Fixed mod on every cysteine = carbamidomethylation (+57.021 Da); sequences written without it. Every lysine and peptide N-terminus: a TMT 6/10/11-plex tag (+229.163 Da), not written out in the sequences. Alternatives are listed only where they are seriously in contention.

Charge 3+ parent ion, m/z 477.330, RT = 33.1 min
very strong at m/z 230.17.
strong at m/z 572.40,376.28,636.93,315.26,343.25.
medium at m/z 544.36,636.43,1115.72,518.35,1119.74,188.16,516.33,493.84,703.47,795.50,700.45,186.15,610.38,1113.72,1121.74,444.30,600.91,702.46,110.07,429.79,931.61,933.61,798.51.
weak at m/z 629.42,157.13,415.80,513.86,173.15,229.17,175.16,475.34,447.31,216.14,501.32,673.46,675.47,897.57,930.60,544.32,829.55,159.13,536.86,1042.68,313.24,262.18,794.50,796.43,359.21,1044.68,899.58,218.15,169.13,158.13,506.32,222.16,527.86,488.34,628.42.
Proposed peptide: ITGKPVK
Match probability: 99%
Mods: only the fixed ones | Calculated mass: 1428.9637 Da | Bond coverage: 6 of 6 | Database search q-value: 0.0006 | Protein: Pigment epithelium-derived factor (Serpinf1, P97298) | Position in protein: 345-351 | Taxon: Mus musculus | Measured neutral mass: 1428.968 Da
Marked peaks:
230.17: intact tag
315.26: a1
343.25: b1
376.28: y1
429.79: b4(2+)
444.30: b2
475.34: y2
493.84: y5(2+)
501.32: b3
516.33: internal-TGK
527.86: b6(2+)
544.36: y6(2+)
572.40: y3

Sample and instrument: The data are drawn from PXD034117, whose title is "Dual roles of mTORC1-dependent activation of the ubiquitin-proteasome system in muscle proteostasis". The biological material was derived from Mus musculus. Sample conditions: material: skeletal muscle. The peptides come from proteins digested with trypsin. These spectra were measured on Q Exactive HF.